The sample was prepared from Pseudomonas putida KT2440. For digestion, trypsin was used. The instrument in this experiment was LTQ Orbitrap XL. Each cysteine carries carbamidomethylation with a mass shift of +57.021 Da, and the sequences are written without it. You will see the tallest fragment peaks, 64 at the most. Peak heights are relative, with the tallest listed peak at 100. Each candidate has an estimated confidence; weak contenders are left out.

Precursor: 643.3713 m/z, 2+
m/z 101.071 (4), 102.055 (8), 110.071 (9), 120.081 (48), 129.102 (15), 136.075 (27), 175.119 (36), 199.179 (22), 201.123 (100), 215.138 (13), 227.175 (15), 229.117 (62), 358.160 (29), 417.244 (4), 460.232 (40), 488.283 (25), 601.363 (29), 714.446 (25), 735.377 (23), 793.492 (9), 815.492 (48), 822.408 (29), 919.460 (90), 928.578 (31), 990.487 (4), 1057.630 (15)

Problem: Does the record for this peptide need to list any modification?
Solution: None to report.

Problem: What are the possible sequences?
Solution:
  DLELTLLALER [firm, 99%]

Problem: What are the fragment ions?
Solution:
| m/z | ion |
|---|---|
| 102.06 | E immonium |
| 175.12 | y1 |
| 199.18 | int. LL-CO |
| 201.12 | a2 |
| 215.14 | int. LT |
| 227.18 | int. LL |
| 229.12 | b2 |
| 358.16 | b3 |
| 417.24 | y3 |
| 488.28 | y4 |
| 601.36 | y5 |
| 714.45 | y6 |
| 815.49 | y7 |
| 928.58 | y8 |
| 1057.63 | y9 |

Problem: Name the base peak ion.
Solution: You are looking at a2 at m/z 201.123, which corresponds to the first 2 residues (DL), charge 1+, minus CO.

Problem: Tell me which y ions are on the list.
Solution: y1, y3, y4, y5, y6, y7, y8 and y9.